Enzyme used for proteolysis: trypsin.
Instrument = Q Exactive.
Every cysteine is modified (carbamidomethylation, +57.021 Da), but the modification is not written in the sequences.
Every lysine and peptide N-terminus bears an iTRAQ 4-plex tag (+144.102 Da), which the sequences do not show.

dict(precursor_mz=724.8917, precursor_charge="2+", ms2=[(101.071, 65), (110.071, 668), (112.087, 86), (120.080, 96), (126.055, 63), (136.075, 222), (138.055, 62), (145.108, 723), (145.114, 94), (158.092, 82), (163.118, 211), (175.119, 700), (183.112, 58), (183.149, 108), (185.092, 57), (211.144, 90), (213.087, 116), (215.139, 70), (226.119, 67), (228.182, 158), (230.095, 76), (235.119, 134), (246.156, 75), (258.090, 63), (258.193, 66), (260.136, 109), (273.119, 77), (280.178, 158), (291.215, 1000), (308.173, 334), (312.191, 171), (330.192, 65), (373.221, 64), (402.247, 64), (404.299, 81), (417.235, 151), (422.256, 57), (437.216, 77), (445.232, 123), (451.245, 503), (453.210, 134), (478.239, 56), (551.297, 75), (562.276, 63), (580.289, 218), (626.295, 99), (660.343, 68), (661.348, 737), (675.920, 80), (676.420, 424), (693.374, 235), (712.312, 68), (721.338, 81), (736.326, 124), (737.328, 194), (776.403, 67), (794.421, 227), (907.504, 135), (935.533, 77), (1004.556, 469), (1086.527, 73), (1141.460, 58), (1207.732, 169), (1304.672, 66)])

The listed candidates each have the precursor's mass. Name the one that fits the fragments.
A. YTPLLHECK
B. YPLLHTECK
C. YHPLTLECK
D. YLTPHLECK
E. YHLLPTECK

Option: C; peptide: YHPLTLECK. Match counts for b and y ions: 4 for A, 4 for B, 9 for C, 5 for D and 6 for E.

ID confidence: 99%
Peak annotations: 291.215 = y(1), 145.108 = intact tag, 110.071 = imm. H, 451.245 = y(2), 1004.556 = y(7), 308.173 = b(1), 693.374 = y(4), 794.421 = y(5), 136.075 = imm. Y, 580.289 = y(3), 312.191 = int(PLT), 280.178 = a(1), 417.235 = a(2), 907.504 = y(6), 235.119 = int(HP), 445.232 = b(2), 183.149 = int(PL-CO), 211.144 = int(PL), 215.139 = int(LT), 776.403 = y(5)-H2O, 562.276 = y(3)-H2O